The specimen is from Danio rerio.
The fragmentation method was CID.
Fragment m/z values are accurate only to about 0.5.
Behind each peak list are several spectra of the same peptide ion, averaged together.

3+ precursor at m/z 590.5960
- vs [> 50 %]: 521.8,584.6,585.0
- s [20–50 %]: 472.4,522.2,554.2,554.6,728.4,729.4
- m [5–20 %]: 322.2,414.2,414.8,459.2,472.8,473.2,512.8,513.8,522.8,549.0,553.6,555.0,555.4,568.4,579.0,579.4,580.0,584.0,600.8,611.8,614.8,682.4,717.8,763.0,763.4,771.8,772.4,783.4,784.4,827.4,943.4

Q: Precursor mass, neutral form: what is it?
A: 1768.766 Da, where the mass equals 3 times (m/z − 1.00728).

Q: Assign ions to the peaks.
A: 322.2 y2, 414.2 b7^2, 472.4 y7^2, 521.8 y8^2, 568.4 y4, 585.0 precursor-H2O^3, 614.8 y9^2, 682.4 y5, 728.4 b6, 729.4 b6+i, 763.0 y12-H2O^2, 771.8 y12^2, 783.4 y6, 827.4 b7, 943.4 y7

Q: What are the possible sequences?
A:
#1 NINEAWVC[+57.0215]TNDMFR [99%]